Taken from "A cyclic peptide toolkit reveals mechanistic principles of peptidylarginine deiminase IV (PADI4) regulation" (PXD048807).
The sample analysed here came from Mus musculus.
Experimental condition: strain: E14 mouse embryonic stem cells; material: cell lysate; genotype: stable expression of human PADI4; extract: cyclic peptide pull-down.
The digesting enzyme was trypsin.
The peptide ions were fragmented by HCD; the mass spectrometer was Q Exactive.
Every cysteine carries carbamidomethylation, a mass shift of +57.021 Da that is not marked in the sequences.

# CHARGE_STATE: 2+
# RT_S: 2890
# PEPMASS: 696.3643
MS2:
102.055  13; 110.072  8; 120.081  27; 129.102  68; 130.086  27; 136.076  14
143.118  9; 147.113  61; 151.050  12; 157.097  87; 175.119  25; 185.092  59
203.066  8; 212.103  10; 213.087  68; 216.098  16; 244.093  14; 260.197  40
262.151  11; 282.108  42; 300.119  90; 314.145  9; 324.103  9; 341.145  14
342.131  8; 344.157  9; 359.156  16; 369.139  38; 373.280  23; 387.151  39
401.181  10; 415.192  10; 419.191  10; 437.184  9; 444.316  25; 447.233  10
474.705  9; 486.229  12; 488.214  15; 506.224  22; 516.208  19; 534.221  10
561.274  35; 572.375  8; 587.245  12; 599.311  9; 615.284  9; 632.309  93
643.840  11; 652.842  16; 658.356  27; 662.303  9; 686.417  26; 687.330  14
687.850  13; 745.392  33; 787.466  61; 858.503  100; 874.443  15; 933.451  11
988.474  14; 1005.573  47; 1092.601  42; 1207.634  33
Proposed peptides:
  SPDSFATNQALIK | 99%
Elemental formula: C61H98N16O21
Theoretical neutral mass: 1390.7092 Da
Precursor mass error: +3.4 ppm
Bond coverage: 12 of 12
Precursor neutral mass: 1390.714 Da
Residues whose order the peaks leave open: none
Fragment matches: 147.113 -> y1; 260.197 -> y2; 373.280 -> y3; 444.316 -> y4; 572.375 -> y5; 686.417 -> y6; 787.466 -> y7; 858.503 -> y8; 1005.573 -> y9; 1092.601 -> y10; 1207.634 -> y11; 652.842 -> y12 2+; 185.092 -> b2; 300.119 -> b3; 387.151 -> b4; 534.221 -> b5; 129.102 -> y1-H2O; 130.086 -> y1-NH3; 643.840 -> y12-H2O 2+; 282.108 -> b3-H2O; 369.139 -> b4-H2O; 516.208 -> b5-H2O; 587.245 -> b6-H2O; 157.097 -> a2; 359.156 -> a4; 506.224 -> a5; 687.850 -> prec-NH3 2+; 203.066 -> internal-DS; 213.087 -> internal-PD; 216.098 -> internal-TN; 314.145 -> internal-NQA; 344.157 -> internal-TNQ; 415.192 -> internal-ATNQ; 120.081 -> imm(F)